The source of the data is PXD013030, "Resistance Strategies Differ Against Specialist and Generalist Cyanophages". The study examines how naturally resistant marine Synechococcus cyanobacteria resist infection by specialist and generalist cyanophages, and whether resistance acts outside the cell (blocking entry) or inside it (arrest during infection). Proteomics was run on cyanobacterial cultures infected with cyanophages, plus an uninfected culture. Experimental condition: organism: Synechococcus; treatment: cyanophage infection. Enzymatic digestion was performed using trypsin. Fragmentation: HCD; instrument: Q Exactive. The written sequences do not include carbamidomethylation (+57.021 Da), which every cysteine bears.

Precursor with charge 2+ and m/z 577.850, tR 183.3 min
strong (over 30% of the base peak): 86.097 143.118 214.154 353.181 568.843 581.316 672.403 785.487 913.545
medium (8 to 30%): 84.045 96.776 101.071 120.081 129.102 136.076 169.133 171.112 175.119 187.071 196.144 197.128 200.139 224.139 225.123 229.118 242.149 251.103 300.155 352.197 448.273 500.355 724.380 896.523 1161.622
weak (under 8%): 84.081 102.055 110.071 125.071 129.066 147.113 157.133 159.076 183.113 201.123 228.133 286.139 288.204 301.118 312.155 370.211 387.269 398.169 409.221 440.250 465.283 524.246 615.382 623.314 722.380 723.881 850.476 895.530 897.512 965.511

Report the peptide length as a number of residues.
A total of 10 residues.

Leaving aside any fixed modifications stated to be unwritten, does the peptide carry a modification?
The answer is no.

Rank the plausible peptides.
QIQIGDLVLR
P(correct): 0.99

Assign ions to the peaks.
{"175.119": "y(1) +R", "288.204": "y(2) +L", "387.269": "y(3) +V", "500.355": "y(4) +L", "615.382": "y(5) +D", "672.403": "y(6) +G", "785.487": "y(7) +I", "913.545": "y(8) +Q", "242.149": "b(2) +QI", "370.211": "b(3) +Q", "895.530": "y(8)-H2O", "896.523": "y(8)-NH3", "448.273": "y(8)-H2O(2+)", "224.139": "b(2)-H2O", "225.123": "b(2)-NH3", "352.197": "b(3)-H2O", "353.181": "b(3)-NH3", "465.283": "b(4)-H2O", "101.071": "a(1)", "214.154": "a(2)", "568.843": "p-H2O(2+)", "201.123": "int DL-CO", "229.118": "int DL", "286.139": "int IGD", "84.045": "imm(Q-NH3)", "86.097": "imm(L/I)"}
Probably co-isolated: GLIDAVPVDKVVDFSR/3 at m/z 577.32, with b(2) 171.112, y(3) 409.221, y(4) 524.246, y(5) 623.314, y(6) 722.380, y(7) 850.476, y(10) 1161.622